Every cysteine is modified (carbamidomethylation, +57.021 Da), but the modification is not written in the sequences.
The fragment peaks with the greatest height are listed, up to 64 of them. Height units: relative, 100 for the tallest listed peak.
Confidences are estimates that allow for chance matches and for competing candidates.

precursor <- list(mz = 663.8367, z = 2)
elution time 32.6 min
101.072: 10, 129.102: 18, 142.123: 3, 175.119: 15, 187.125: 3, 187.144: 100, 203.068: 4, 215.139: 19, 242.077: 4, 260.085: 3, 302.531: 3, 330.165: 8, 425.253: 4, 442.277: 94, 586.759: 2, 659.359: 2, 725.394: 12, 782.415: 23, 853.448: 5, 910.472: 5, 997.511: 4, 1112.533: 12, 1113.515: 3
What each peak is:
175.12  y1 +R
442.28  y4 +PAV
725.39  y7 +PAD
782.42  y8 +G
853.45  y9 +A
910.47  y10 +G
997.51  y11 +S
1112.53  y12 +D
215.14  b2 +TI
330.17  b3 +D
425.25  y4-NH3
187.14  a2
203.07  internal DS
242.08  internal DSG-H2O
260.09  internal DSG
Putative IDs: {"TIDSGAGPADPAVR": 0.99}
Modified residues: none
Elemental formula: C55H91N17O21
Monoisotopic mass: 1325.6575 Da
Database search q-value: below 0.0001
Measured neutral mass: 1325.659 Da

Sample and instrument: Species sampled: Microbacterium sp. LEw-1055. Sample details: strain: Viu22. The enzyme used for digestion was trypsin. The data come from Q Exactive HF.